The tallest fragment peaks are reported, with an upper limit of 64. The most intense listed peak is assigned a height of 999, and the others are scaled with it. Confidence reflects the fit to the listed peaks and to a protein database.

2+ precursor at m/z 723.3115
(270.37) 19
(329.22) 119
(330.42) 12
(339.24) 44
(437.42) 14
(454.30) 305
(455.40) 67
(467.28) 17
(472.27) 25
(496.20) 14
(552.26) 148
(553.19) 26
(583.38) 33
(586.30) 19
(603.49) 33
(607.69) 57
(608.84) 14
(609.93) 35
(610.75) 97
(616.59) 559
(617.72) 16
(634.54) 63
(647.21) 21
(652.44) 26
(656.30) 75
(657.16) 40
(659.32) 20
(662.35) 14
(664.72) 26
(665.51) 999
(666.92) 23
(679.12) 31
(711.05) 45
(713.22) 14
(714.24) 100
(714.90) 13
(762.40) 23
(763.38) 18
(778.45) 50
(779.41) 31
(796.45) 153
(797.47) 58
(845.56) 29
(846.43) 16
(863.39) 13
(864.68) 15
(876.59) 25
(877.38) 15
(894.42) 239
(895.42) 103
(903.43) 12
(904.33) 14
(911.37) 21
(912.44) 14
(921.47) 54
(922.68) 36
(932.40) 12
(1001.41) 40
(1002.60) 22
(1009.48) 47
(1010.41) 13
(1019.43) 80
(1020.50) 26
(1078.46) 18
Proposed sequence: RIS[+79.9663]DPLTSS[+79.9663]PGR (prob. 0.85) or RIS[+79.9663]DPLTS[+79.9663]SPGR (prob. 0.10)
Modified residues: phosphorylation on S3 and phosphorylation on S9
Calculated monoisotopic mass: 1444.6113 Da
Error: -2.0 ppm
Intensity explained: 38%
Cleavages seen: 6 of 11
Protein match: DNA replication licensing factor MCM2 (Mcm2, P97310)
Protein positions: 19-30
Organism: Mus musculus
Neutral mass: 1444.608 Da
Order not shown by the fragments: R1-S3, P5-L6, P10-R12
Ions assigned (top candidate):
y3	329.22
b3-98	339.24
b4-98	454.30
b4-98 iso1	455.40
y4	496.20
b4	552.26
b4 iso1	553.19
y5	583.38
y6-98	586.30
precursor-18(2+)	714.24
b6	762.40
y8-98	796.45
b7-18	845.56
y8-18	876.59
y8	894.42
y8 iso1	895.42
y9-98	911.37
y9-98 iso1	912.44
y9	1009.48
y9 iso1	1010.41
b9-98	1019.43
b9-98 iso1	1020.50
y10-98	1078.46

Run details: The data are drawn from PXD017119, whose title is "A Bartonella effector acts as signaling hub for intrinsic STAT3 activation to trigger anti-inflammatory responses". The sample was taken from Mus musculus. Sample details: strain: JAWS II; extract: TiO2 phosphopeptide enrichment. The instrument was LTQ Orbitrap Elite. The fragment scans are low resolution (about ±0.5 m/z).